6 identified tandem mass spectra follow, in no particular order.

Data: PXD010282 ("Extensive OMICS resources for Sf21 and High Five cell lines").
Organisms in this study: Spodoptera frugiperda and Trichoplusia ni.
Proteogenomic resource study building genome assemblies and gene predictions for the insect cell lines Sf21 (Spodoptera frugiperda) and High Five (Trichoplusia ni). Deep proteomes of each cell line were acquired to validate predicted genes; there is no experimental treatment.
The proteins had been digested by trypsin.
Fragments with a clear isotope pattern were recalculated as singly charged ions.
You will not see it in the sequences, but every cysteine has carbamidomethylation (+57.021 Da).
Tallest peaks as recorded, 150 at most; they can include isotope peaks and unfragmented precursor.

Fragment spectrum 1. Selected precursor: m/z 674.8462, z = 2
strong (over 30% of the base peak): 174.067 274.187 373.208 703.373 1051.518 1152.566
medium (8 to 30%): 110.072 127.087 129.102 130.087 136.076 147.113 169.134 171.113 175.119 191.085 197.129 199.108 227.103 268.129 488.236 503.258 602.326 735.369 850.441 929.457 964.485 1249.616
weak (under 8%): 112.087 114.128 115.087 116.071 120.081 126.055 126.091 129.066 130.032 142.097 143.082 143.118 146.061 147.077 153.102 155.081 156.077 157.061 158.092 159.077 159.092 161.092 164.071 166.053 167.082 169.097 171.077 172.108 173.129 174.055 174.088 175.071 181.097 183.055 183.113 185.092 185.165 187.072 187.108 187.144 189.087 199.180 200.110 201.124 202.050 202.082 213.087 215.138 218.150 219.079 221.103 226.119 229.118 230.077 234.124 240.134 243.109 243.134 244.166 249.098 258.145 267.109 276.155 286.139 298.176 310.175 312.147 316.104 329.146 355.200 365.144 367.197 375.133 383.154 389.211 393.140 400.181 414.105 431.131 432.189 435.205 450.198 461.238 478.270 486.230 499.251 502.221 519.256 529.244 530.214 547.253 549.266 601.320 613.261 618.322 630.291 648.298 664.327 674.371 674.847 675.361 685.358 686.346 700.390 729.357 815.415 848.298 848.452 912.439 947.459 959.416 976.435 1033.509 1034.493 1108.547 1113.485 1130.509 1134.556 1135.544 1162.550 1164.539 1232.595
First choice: VPTSNFTVNDVR
Conf.: secure, 99%
Not ruled out: none
Monoisotopic mass: 1347.6783 Da
Measured neutral mass: 1347.678 Da
Assignments: Imm-R-NH3 112.087, Imm-F 120.081, y1-NH3 158.092, internal-TS-CO 161.092, a2 169.134, internal-TS-H2O 171.077, internal-PT-CO 171.113, internal-TV-CO 173.129, internal-SN-CO 174.088, y1 175.119, internal-PT-H2O 181.097, internal-TV-H2O 183.113, internal-TS 189.087, b2 197.129, internal-PT 199.108, internal-PT 13C 200.110, internal-TV 201.124, internal-SN 202.082, internal-ND 230.077, internal-PTS-H2O 268.129, y2 274.187, internal-PTS 286.139, b3 298.176, internal-VND 329.146, b4-H2O 367.197, y3 389.211, internal-PTSN 400.181, internal-TSNF 450.198, y4-NH3 486.230, b5 499.251, y4 503.258, internal-PTSNF 547.253, y5 602.326, internal-PTSNFT 648.298, precursor^2 674.847, y6-H2O 685.358, y6-NH3 686.346, y6 703.373, b7-H2O 729.357, y7 850.441, y8-NH3 947.459, y8 964.485, y9-H2O 1033.509, y9-NH3 1034.493, y9 1051.518, y10-H2O 1134.556, y10-NH3 1135.544, y10 1152.566, y11-NH3 1232.595, y11 1249.616

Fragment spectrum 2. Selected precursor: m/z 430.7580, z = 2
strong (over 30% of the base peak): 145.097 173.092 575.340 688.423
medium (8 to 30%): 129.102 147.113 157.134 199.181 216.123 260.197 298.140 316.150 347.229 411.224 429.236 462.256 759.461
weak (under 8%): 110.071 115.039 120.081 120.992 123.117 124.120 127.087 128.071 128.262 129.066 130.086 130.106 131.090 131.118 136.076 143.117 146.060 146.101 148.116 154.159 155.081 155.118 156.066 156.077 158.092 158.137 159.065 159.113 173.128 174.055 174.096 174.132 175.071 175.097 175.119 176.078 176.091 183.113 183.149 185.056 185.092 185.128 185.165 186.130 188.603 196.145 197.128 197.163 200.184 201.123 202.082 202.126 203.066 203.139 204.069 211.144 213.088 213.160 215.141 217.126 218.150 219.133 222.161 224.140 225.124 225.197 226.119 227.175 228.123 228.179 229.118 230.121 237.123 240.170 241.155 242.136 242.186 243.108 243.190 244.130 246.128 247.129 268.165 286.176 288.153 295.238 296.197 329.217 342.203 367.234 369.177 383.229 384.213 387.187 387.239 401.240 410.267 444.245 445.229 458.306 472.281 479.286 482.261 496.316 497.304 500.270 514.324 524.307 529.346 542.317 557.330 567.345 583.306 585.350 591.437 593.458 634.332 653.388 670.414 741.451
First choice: TAILDSLK
Conf.: secure, 99%
Not ruled out: none
Monoisotopic mass: 859.5015 Da
Organism: Spodoptera frugiperda
Measured neutral mass: 859.501 Da
Assignments: y1-H2O 129.102, y1-NH3 130.086, y1-H2O 13C 130.106, y1-NH3 13C 131.090, a2 145.097, a2 13C 146.101, y1 147.113, y1 13C 148.116, b2-H2O 155.081, internal-AI-CO 157.134, internal-AI-CO 13C 158.137, b2 173.092, internal-SL-CO 173.128, b2 13C 174.096, internal-SL-CO 13C 174.132, internal-DS-CO 175.071, b2 13C2 175.097, internal-SL-H2O 183.113, internal-DS-H2O 185.056, internal-AI 185.128, internal-AI 13C 186.130, internal-IL-CO 199.181, internal-IL-CO 13C 200.184, internal-SL 201.123, internal-SL 13C 202.126, internal-DS 203.066, internal-DS 13C 204.069, internal-IL 227.175, internal-IL 13C 228.179, internal-LD 229.118, internal-LD 13C 230.121, y2-H2O 242.186, y2-H2O 13C 243.190, y2 260.197, b3-H2O 268.165, b3 286.176, internal-LDS-H2O 298.140, internal-LDS 316.150, y3-H2O 329.217, internal-ILD 342.203, y3 347.229, internal-ILDS 429.236, y4-H2O 444.245, y4-NH3 445.229, y4 462.256, y5-H2O 557.330, y5 575.340, b6-H2O 583.306, y6-H2O 670.414, y6 688.423, y7-H2O 741.451, y7 759.461

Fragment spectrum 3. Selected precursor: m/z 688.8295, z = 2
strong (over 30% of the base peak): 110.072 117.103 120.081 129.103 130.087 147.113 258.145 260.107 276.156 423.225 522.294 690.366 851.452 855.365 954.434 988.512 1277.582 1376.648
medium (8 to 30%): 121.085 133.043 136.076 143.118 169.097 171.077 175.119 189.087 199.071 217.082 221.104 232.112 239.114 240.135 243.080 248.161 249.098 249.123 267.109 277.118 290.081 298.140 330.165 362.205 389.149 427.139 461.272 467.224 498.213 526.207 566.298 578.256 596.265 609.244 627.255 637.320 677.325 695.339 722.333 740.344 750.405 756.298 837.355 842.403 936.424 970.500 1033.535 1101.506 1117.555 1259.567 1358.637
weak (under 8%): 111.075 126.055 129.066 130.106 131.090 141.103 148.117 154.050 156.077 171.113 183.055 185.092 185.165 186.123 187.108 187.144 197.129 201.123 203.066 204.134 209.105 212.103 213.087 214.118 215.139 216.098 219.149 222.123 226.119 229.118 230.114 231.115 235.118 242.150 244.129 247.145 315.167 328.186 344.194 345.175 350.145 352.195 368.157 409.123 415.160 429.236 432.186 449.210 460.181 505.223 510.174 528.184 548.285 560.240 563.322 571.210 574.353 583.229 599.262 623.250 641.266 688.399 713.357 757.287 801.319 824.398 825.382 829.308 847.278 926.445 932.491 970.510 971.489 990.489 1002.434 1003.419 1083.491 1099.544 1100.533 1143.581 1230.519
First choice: VCEHTIDVFEK
Conf.: secure, 99%
Not ruled out: none
Monoisotopic mass: 1375.6442 Da
Organism: Spodoptera frugiperda
Measured neutral mass: 1375.644 Da
Assignments: Imm-H 110.072, Imm-H 13C 111.075, Imm-F 120.081, Imm-F 13C 121.085, y1-H2O 129.103, y1-NH3 130.087, y1-H2O 13C 130.106, y1-NH3 13C 131.090, Imm-C(cam) 133.043, y1 147.113, y1 13C 148.117, internal-TI-CO 187.144, internal-TI-H2O 197.129, internal-ID-CO 201.123, internal-TI 215.139, internal-VF-CO 219.149, internal-HT-H2O 221.104, internal-ID 229.118, a2 232.112, internal-HT 239.114, internal-VF 247.145, internal-EH-H2O 249.098, internal-FE-CO 249.123, y2-H2O 258.145, b2 260.107, internal-EH 267.109, y2 276.156, internal-FE 277.118, internal-CE 290.081, internal-IDV 328.186, internal-TID 330.165, internal-EHT-H2O 350.145, internal-HTI 352.195, internal-EHT 368.157, b3 389.149, y3 423.225, internal-CEH 427.139, internal-TIDV 429.236, internal-HTID 467.224, a4 498.213, y4 522.294, b4 526.207, internal-CEHT 528.184, a5 599.262, b5-H2O 609.244, b5 627.255, y5 637.320, b6-H2O 722.333, b6 740.344, y6 750.405, b7-H2O 837.355, y7 851.452, b7 855.365, a8 926.445, b8-H2O 936.424, b8 954.434, y8-H2O 970.500, y8-NH3 971.489, y8 988.512, b9-H2O 1083.491, y9-H2O 1099.544, y9-NH3 1100.533, b9 1101.506, y9 1117.555, y10-H2O 1259.567, y10 1277.582, precursor 1376.648

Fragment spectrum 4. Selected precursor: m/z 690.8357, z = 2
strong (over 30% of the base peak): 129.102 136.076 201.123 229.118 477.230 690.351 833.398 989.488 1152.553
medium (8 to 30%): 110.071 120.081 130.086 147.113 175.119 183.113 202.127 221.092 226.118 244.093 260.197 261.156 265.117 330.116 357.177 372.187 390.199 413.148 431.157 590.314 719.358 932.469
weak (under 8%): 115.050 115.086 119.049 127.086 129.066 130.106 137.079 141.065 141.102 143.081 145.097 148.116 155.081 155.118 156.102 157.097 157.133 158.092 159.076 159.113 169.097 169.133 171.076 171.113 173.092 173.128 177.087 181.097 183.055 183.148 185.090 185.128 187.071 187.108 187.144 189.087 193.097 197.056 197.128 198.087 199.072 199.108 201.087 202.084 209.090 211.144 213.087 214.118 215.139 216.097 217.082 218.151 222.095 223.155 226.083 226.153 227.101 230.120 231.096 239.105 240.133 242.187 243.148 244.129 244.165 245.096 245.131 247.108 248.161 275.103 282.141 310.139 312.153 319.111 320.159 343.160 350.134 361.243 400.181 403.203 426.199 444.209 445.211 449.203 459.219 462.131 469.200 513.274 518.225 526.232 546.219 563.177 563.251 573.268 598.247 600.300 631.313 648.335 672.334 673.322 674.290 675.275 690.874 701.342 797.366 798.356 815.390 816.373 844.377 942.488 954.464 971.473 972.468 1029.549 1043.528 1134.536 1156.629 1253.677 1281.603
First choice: VEYGVNELSENK
Conf.: secure, 99%
Not ruled out: none
Monoisotopic mass: 1379.6569 Da
Organism: Spodoptera frugiperda
Measured neutral mass: 1379.657 Da
Assignments: y1-H2O 129.102, y1-NH3 130.086, y1-H2O 13C 130.106, Imm-Y 136.076, Imm-Y 13C 137.079, y1 147.113, y1 13C 148.116, internal-GV 157.097, internal-SE-CO 189.087, internal-YG-CO 193.097, internal-SE-H2O 199.072, a2 201.123, a2 13C 202.127, internal-VN 214.118, internal-NE-CO 216.097, internal-SE 217.082, internal-YG 221.092, internal-YG 13C 222.095, internal-NE-H2O 226.083, b2 229.118, b2 13C 230.120, internal-NE 244.093, y2-NH3 244.129, internal-NE 13C 245.096, y2-NH3 13C 245.131, y2 261.156, internal-YGV 320.159, internal-VNE 343.160, internal-EYG 350.134, internal-NEL 357.177, y3-H2O 372.187, y3 390.199, internal-GVNE 400.181, internal-NELS 444.209, b4 449.203, y4-H2O 459.219, y4 477.230, y5 590.314, y6-H2O 701.342, y6 719.358, y7-H2O 815.390, y7-NH3 816.373, y7 833.398, y8 932.469, y9-H2O 971.473, y9-NH3 972.468, y9 989.488, y10-H2O 1134.536, y10 1152.553, y11 1281.603

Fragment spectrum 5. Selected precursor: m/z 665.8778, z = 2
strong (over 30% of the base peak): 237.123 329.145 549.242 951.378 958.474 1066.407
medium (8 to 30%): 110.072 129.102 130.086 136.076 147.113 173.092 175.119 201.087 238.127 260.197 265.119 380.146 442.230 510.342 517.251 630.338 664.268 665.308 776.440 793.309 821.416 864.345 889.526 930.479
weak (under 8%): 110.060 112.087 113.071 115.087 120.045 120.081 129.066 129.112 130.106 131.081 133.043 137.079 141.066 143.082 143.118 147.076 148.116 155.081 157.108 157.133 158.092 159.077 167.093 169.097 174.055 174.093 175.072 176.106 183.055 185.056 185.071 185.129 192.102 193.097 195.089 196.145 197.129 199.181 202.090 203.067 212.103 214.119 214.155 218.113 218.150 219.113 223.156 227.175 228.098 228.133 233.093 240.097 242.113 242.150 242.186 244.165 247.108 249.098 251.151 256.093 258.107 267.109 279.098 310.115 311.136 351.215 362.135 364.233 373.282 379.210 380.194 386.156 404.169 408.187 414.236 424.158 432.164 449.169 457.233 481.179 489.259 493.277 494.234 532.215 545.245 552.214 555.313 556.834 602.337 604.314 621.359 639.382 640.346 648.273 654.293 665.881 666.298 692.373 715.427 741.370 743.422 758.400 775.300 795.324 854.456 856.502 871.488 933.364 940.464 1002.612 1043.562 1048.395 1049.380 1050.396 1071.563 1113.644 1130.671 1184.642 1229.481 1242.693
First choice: AEQLIHEHIIK
Conf.: secure, 99%
Not ruled out: none
Monoisotopic mass: 1329.7405 Da
Measured neutral mass: 1329.741 Da
Assignments: Imm-H 110.072, y1-H2O 129.102, y1-NH3 130.086, y1-H2O 13C 130.106, y1 147.113, y1 13C 148.116, a2 173.092, b2 201.087, b2 13C 202.090, y2-H2O 242.186, y2 260.197, b3-H2O 311.136, b3 329.145, internal-LIH 364.233, y3 373.282, internal-IHE 380.194, internal-HEH-H2O 386.156, internal-HEH 404.169, a4 414.236, b4 442.230, internal-LIHE 493.277, y4 510.342, internal-IHEH 517.251, b5 555.313, y9-H2O^2 556.834, y10-H2O^2 621.359, y5 639.382, precursor^2 665.881, b6 692.373, y6 776.440, b7 821.416, y7 889.526, a8 930.479, b8-H2O 940.464, b8 958.474, y8 1002.612, a9 1043.562, b9 1071.563, y9-NH3 1113.644, y9 1130.671, b10 1184.642, y10-NH3 1242.693

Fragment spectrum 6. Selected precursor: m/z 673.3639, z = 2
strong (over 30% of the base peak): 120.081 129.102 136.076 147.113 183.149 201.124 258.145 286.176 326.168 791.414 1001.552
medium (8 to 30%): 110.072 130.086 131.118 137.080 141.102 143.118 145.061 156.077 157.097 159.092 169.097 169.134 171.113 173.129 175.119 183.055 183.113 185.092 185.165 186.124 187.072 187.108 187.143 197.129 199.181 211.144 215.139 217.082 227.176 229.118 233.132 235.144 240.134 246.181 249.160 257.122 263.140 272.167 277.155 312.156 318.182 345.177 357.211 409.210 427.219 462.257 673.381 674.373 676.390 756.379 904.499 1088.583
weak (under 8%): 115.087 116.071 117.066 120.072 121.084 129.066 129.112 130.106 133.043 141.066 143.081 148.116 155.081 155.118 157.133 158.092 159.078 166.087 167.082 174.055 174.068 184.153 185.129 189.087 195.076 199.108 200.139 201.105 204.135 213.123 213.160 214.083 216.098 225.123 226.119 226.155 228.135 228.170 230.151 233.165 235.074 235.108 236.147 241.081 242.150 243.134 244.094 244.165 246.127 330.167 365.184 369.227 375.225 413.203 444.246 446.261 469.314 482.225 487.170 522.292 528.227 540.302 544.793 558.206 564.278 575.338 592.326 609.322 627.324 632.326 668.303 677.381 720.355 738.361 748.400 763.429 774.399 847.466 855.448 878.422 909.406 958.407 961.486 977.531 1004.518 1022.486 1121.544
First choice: KESVEVEVADIK
Conf.: probable, 90%
Not ruled out: none
Monoisotopic mass: 1344.7137 Da
Organism: Trichoplusia ni
Measured neutral mass: 1344.713 Da
Assignments: y1-H2O 129.102, y1-NH3 130.086, y1-H2O 13C 130.106, y1 147.113, y1 13C 148.116, a2 230.151, b2-H2O 240.134, b2 258.145, b3 345.177, y3-H2O 357.211, y3 375.225, b4-NH3 427.219, b4 444.246, y4 446.261, y10^2 544.793, y11^2 609.322, y9 1001.552, y10 1088.583